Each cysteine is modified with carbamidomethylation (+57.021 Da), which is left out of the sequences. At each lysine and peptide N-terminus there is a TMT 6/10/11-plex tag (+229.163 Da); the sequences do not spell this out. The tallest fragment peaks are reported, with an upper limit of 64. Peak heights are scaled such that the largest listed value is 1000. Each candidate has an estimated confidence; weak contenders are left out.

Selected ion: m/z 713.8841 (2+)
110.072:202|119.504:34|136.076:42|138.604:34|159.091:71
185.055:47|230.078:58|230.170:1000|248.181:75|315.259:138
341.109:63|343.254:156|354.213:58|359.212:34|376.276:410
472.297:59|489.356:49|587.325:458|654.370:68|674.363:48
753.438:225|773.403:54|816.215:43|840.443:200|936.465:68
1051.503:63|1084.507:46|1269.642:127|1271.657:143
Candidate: IQ[Deamidated]DWYDK
Certainty: confident, 99%
Modified residues: deamidation on Q2
Chemical formula: C61[13C]8H101N11[15N]2O19
Theoretical neutral mass: 1425.7546 Da
Error: -0.7 ppm
Explained intensity: 70%
Bonds covered: 6 of 6
From protein: Keratin, type I cytoskeletal 9 (KRT9, P35527)
Species: Homo sapiens
Precursor neutral mass: 1425.754 Da
Order taken from the database: none
What each peak is:
| m/z | ion |
|---|---|
| 376.276 | y1 |
| 654.370 | y3 |
| 840.443 | y4 |
| 1084.507 | y6 |
| 343.254 | b1 |
| 472.297 | b2 |
| 587.325 | b3 |
| 773.403 | b4 |
| 936.465 | b5 |
| 1051.503 | b6 |
| 315.259 | a1 |
| 136.076 | immonium Y |
| 159.091 | immonium W |
| 230.170 | tag ion |

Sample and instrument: Sample from Homo sapiens. Enzyme: trypsin.